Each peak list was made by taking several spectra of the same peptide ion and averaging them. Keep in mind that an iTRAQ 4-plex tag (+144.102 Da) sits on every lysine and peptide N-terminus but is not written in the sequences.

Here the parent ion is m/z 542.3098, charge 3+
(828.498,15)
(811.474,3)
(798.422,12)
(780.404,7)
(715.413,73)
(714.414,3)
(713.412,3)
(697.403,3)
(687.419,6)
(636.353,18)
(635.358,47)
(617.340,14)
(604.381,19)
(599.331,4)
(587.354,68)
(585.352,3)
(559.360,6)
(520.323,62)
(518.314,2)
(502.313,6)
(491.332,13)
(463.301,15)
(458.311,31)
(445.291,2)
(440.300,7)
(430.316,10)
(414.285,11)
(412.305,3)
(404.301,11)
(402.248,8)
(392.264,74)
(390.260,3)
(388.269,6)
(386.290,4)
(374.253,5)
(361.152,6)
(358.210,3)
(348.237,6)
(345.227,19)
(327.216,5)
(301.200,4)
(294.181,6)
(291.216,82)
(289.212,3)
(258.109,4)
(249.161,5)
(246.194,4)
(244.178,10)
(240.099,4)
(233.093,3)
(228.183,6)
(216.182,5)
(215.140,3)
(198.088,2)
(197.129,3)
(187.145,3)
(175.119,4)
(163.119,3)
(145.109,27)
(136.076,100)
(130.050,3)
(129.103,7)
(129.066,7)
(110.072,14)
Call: VTLEQLYNGATK
Estimated confidence: 99%
Modified residues: only the fixed ones | Formula: C67[13C]6H121N17[15N]2O22 | Theoretical neutral mass: 1623.9076 Da | Matched intensity: 73% | Order not shown by the fragments: Y7-N8
Annotated peaks:
mz,ion
129.066,int(GA)
136.076,imm(Y)
145.109,cleaved tag
187.145,int(TL-CO)
197.129,int(TL-H2O)
215.140,int(TL)
216.182,a1
240.099,int(EQ-H2O)
244.178,b1
258.109,int(EQ)
291.216,y1
327.216,b2-H2O
345.227,b2
374.253,y2-H2O
392.264,y2
430.316,a3
440.300,b3-H2O
445.291,y3-H2O
458.311,b3
463.301,y3
502.313,y4-H2O
520.323,y4
559.360,a4
587.354,b4
617.340,y5-NH3
687.419,a5
697.403,b5-H2O
715.413,b5
780.404,y6-NH3
811.474,b6-NH3
828.498,b6

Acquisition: The origin of the sample is Plasmodium falciparum. MS2 fragmentation method: HCD.